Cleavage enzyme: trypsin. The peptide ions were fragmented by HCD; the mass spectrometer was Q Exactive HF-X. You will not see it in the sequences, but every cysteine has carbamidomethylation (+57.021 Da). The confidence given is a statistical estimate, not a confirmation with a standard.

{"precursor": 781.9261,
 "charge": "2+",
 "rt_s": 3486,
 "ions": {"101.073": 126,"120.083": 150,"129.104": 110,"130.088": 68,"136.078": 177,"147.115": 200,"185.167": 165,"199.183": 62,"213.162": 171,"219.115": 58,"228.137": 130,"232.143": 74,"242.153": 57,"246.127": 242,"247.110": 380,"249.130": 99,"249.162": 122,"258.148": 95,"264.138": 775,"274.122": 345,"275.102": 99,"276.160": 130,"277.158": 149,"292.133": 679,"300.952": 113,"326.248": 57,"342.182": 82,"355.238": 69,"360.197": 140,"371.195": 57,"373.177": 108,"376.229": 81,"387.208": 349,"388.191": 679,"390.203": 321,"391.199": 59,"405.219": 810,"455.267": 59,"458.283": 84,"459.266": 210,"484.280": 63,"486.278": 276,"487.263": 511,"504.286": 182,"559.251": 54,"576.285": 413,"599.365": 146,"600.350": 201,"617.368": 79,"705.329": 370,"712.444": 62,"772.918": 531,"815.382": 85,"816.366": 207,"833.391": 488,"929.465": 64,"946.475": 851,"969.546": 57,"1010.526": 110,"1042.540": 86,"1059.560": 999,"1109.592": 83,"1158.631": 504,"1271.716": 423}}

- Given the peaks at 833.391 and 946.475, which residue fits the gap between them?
  The interval measures 113.084 and matches leucine or isoleucine (L/I), residue mass 113.084.

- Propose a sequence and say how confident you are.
  QYLVLLQEWNEK
Estimated probability: 99%
Also possible: none in contention

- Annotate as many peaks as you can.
  a1 101.07
y1-18 129.10
y1-17 130.09
immonium Y 136.08
y1 147.12
int. LV-28 185.17
int. LV 213.16
int. LQ 242.15
int. YL-28 249.16
y2-18 258.15
a2 264.14
b2-18 274.12
y2 276.16
int. YL 277.16
b2 292.13
int. LVL 326.25
int. LLQ 355.24
int. LQE 371.20
y3-17 373.18
int. YLV 376.23
b3-18 387.21
b3-17 388.19
y3 390.20
b3 405.22
int. LLQE 484.28
b4-18 486.28
b4-17 487.26
b4 504.29
y4 576.29
b5-18 599.37
b5-17 600.35
b5 617.37
y5 705.33
b6-18 712.44
prec-18^2+ 772.92
y6-18 815.38
y6-17 816.37
y6 833.39
y7 946.48
b8-18 969.55
y8-17 1042.54
y8 1059.56
y9 1158.63
y10 1271.72
Likely co-fragmented peptide: NLNIVHLIWNDGR, 2+, precursor 782.44. Ions: b2 228.14, y2 232.14, b3 342.18, b4 455.27, y8 1010.53, y9 1109.59